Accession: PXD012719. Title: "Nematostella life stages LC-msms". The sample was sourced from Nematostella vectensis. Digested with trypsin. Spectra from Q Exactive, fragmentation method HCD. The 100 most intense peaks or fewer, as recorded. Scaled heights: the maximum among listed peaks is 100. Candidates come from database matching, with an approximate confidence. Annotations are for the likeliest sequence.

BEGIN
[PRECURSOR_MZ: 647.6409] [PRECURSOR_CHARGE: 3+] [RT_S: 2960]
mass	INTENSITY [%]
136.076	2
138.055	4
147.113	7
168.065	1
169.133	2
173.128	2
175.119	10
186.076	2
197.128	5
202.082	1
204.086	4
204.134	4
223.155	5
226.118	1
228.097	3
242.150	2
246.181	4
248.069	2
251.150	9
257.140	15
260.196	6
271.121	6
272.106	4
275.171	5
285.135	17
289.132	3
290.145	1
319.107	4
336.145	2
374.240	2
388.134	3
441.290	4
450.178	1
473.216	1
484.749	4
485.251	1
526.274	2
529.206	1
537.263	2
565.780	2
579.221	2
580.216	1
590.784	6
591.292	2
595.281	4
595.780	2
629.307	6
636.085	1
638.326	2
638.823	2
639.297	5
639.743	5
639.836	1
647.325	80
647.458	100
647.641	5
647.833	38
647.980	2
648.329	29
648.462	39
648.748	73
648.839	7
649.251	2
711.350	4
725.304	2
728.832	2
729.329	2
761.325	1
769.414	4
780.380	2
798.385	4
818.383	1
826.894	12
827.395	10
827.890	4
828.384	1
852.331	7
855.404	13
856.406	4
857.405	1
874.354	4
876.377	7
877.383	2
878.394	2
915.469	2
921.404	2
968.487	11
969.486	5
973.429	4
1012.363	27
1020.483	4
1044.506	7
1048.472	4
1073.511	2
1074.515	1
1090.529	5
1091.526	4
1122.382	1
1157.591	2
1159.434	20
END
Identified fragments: 175.119 y1, 202.082 int GSG, 271.121 b2-H2O, 272.106 b2-NH3, 289.132 b2, 290.145 y2, 484.749 y9^2, 485.251 y9^2 13C, 526.274 y4, 529.206 int PVGC(+57.02)D, 647.641 parent^3, 647.980 parent^3 13C, 711.350 y6, 728.832 y14^2, 729.329 y14^2 13C, 780.380 y7-H2O, 798.385 y7, 818.383 y16-NH3^2, 826.894 y16^2, 827.395 y16^2 13C, 827.890 y16^2 13C2, 855.404 y8, 856.406 y8 13C, 857.405 y8 13C2, 874.354 b8, 968.487 y9, 969.486 y9 13C, 973.429 b9
Top candidate: C(+57.02)KPVGC(+57.02)DGVLGSGQHVDR [confident, 99%]
Molecular formula: C78H129N27O27S2 | Error: +0.8 ppm | Matched intensity: 16% | Bond coverage: 10 of 17 | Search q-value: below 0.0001 | Organism: Nematostella vectensis